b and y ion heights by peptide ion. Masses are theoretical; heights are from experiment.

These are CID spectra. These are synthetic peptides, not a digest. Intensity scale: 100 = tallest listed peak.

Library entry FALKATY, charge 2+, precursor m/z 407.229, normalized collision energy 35
182.081 14 y1
219.113 43 b2
283.129 2 y2
316.692 2 b6²⁺
332.197 4 b3
354.166 1 y3
460.292 1 b4
482.261 13 y4
531.329 2 b5
595.345 100 y5
632.377 23 b6
666.382 12 y6

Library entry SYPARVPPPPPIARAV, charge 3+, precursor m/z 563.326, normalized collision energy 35
251.103 6 b2
362.229 10 y7²⁺
386.211 4 b7²⁺
410.756 9 y8²⁺
434.737 21 b8²⁺
459.282 6 y9²⁺
483.264 63 b9²⁺
507.808 100 y10²⁺
531.790 18 b10²⁺
626.398 22 y6
670.912 3 y13²⁺
674.362 39 b6
719.438 91 y14²⁺
723.451 27 y7
771.415 1 b7
820.504 7 y8
868.468 3 b8
917.557 3 y9
965.520 3 b9

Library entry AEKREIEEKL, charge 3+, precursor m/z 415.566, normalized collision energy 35
132.102 5 y1
201.087 10 b2
243.145 3 b4²⁺
260.197 5 y2
307.666 5 b5²⁺
364.208 5 b6²⁺
380.708 3 y6²⁺
389.239 10 y3
428.730 9 b7²⁺
458.759 10 y7²⁺
493.251 14 b8²⁺
518.282 5 y4
522.806 100 y8²⁺
557.299 88 b9²⁺
587.327 16 y9²⁺
614.326 3 b5
631.366 3 y5
727.410 3 b6
856.452 7 b7
985.495 9 b8

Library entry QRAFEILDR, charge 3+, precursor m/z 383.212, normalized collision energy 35
175.119 5 y1
202.119 10 y3²⁺
252.140 4 b4²⁺
258.661 28 y4²⁺
285.167 1 b2
290.146 31 y2
316.661 48 b5²⁺
323.182 1 y5²⁺
356.204 3 b3
373.203 56 b6²⁺
403.230 100 y3
429.745 15 b7²⁺
487.259 4 b8²⁺
503.272 6 b4
516.314 39 y4
632.315 37 b5
645.357 4 y5
745.399 7 b6

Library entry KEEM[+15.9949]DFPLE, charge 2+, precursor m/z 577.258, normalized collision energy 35
261.145 5 y2
358.197 66 y3
387.187 2 b3
398.663 3 b6²⁺
447.189 31 b7²⁺
503.731 20 b8²⁺
505.266 8 y4
534.223 4 b4
620.293 2 y5
649.250 8 b5
767.328 2 y6
796.318 100 b6
893.371 4 b7
896.371 1 y7
1006.455 50 b8

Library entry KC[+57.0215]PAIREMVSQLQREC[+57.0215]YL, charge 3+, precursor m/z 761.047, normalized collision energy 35
289.133 3 b2
295.165 1 y2
543.283 2 b9²⁺
648.324 2 y10²⁺
650.829 2 b11²⁺
707.371 4 b12²⁺
726.408 2 b6
740.340 5 y5
849.451 3 b14²⁺
856.416 2 y13²⁺
868.398 3 y6
912.958 1 y14²⁺
913.972 3 b15²⁺
948.477 8 y15²⁺
981.482 3 y7
993.987 2 b16²⁺
997.003 100 y16²⁺
1075.519 5 b17²⁺
1077.019 51 y17²⁺
1196.573 2 y9

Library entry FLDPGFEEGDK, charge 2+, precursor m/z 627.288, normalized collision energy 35
261.160 20 b2
262.140 2 y2
319.161 1 y3
376.187 49 b3
439.698 8 y8²⁺
448.204 2 y4
497.212 29 y9²⁺
530.261 1 b5
553.754 2 y10²⁺
577.246 3 y5
677.329 2 b6
724.315 2 y6
781.336 3 y7
806.372 1 b7
878.389 100 y8
935.415 2 b8
993.416 71 y9
1106.500 1 y10
1107.463 2 b10

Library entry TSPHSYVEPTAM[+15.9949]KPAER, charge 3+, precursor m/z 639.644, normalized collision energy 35
374.195 3 y6²⁺
409.713 3 y7²⁺
423.199 7 b4
472.251 23 y4
499.733 17 b9²⁺
508.763 80 y9²⁺
510.231 7 b5
550.256 3 b10²⁺
573.285 13 y10²⁺
585.775 10 b11²⁺
600.346 13 y5
622.819 20 y11²⁺
659.293 3 b12²⁺
704.350 27 y12²⁺
747.867 100 y13²⁺
772.362 7 b7
807.385 7 b15²⁺
816.396 40 y14²⁺
818.419 7 y7
864.922 50 y15²⁺
871.906 7 b16²⁺
901.405 33 b8
1016.519 7 y9

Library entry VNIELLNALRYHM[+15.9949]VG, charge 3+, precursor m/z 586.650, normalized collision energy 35
214.119 9 b2
327.203 4 b3
456.245 2 b4
481.747 1 y8²⁺
538.769 7 y9²⁺
569.329 5 b5
595.311 12 y10²⁺
651.853 23 y11²⁺
716.374 59 y12²⁺
718.904 1 b12²⁺
772.916 100 y13²⁺
792.422 2 b13²⁺
829.938 22 y14²⁺

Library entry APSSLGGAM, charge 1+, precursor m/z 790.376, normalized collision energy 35
256.129 1 b3
335.138 3 y4
343.161 3 b4
448.222 10 y5
456.245 24 b5
513.267 16 b6
535.254 13 y6
570.288 26 b7
622.286 8 y7
641.325 100 b8
719.339 15 y8